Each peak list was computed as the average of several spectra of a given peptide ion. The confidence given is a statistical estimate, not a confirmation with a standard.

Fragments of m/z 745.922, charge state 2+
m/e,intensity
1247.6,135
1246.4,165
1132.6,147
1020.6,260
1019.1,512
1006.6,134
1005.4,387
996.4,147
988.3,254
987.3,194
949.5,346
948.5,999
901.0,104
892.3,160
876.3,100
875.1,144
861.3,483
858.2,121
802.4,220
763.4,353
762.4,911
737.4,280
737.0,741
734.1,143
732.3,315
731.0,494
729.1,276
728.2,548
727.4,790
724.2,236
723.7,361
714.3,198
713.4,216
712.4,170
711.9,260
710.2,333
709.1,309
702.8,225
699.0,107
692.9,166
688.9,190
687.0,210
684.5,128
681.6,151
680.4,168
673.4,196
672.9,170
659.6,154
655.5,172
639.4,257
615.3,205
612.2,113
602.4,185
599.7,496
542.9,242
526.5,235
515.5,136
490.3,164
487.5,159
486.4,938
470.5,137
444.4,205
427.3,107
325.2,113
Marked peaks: {"486.4": "y4", "762.4": "y6", "861.3": "y7", "948.5": "y8", "1132.6": "y10", "1246.4": "y11", "892.3": "b8", "1005.4": "b9", "612.2": "b6-H2O", "987.3": "b9-H2O", "988.3": "b9-NH3", "737.0": "parent-H2O 2+", "487.5": "y4 13C", "763.4": "y6 13C", "949.5": "y8 13C", "1006.6": "b9 13C", "1247.6": "y11 13C"}
Best candidate: FPNLASVYIPLTR - 99%
Modified residues: none
Chemical formula: C71H111N17O18
Share of listed intensity explained: 37%
Bond coverage: 7 of 12
Source protein: Protein CSN12 homolog (csn12, O13873)
Protein positions: 297-309
Organism: Schizosaccharomyces pombe
Order not shown by the fragments: F1-P2, L4-A5, P10-R13

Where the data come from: The sample is from Schizosaccharomyces pombe. Peptide fragmentation: CID. Fragment m/z values are accurate only to about 0.5.